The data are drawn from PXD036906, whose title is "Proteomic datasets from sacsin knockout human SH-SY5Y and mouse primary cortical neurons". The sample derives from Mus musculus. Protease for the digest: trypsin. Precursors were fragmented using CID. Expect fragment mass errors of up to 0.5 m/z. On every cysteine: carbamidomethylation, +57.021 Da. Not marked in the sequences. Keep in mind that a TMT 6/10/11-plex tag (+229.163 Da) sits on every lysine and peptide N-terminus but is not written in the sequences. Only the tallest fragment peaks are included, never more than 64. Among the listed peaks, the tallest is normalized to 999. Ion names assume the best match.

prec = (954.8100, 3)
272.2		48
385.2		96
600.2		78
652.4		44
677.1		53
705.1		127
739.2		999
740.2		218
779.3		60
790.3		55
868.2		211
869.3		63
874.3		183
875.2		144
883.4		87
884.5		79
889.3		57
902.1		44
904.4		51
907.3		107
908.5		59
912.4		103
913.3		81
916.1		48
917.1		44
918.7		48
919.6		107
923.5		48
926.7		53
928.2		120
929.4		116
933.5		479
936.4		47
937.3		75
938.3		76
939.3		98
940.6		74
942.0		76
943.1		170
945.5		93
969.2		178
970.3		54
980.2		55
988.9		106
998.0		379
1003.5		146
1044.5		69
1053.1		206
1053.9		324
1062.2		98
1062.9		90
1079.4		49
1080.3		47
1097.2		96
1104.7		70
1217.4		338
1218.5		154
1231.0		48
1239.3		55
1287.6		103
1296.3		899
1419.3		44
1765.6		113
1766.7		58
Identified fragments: y6 (739.2) | b22^2 (1296.3) | b17^2 (998.0) | b10 (1217.4) | b18-H2O^2 or b18-NH3^2 (1053.9) | y6 iso1 (740.2) | y7 (868.2) | b15-H2O^2 (874.3) | y8 (969.2) | b10 iso1 (1218.5) | b8 (1003.5) | b5 (705.1) | b15 (1765.6) | b17-H2O^2 (988.9) | b18^2 (1062.2) | y3 (385.2) | y9 (1097.2) | b15^2 (883.4) | b16-H2O^2 (938.3) | y7 iso1 (869.3) | b15 iso1 (1766.7) | b13^2 (790.3) | b21^2 (1239.3) | y8 iso1 (970.3) | a5 (677.1)
Candidate: AMSSVGIQTISDCSVQTEPEQLPR
ID confidence: secure, 99%
Calculated monoisotopic mass: 2861.4102 Da
Precursor error: -0.7 ppm
Explained intensity: 60%
Cleavages seen: 10 of 23
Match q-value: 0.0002
Source protein: Protein bassoon (Bsn, O88737)
Position in protein: 2669-2692
Residues the ladder does not order: A1-V5, G6-Q8, T9-I10, S11-C13, S14-V15, P19-Q21, P23-R24